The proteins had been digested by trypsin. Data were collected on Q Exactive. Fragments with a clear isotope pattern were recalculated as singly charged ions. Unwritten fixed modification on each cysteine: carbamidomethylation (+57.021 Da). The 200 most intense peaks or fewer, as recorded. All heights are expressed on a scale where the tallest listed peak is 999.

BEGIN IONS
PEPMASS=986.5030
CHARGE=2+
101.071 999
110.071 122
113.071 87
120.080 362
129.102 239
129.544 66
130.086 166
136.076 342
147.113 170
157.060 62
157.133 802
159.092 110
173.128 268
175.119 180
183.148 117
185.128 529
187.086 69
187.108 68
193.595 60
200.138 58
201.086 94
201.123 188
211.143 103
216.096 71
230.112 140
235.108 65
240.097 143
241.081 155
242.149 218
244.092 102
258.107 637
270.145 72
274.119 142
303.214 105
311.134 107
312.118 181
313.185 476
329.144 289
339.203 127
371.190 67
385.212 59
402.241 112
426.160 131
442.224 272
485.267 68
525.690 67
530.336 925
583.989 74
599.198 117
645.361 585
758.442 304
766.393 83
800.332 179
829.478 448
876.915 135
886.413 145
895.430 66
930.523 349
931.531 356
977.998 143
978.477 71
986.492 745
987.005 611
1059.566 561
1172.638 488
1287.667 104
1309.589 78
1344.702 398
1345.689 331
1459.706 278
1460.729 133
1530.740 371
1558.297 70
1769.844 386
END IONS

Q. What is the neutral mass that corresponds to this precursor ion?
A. Subtract 1.00728 from the m/z and multiply the result by 2: 1970.991 Da.

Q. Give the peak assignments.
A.
y1	147.113
y2	303.214
y4	530.336
y5	645.361
y6	758.442
y7	829.478
y8	930.523
y9	1059.566
y10	1172.638
y11	1287.667
y12	1344.702
y13	1459.706
y14	1530.740
b2	185.128
b3	313.185
b4	442.224
b8	800.332
y1-18	129.102
y1-17	130.086
y16-18	1769.844
b13-18	1309.589
a2	157.133
precursor^2	986.492
EA internal	201.086
QE-28 internal	230.112
QE-18 internal	240.097
LQ internal	242.149
ADG internal	244.092
QE internal	258.107
QEA-18 internal	311.134
QEA internal	329.144
LQE internal	371.190
imm. Q	101.071
y8 13C	931.531

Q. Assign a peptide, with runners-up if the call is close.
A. ALQEADGDIETAIDNLRK
Chance of being right: 99%
Runners-up: n/a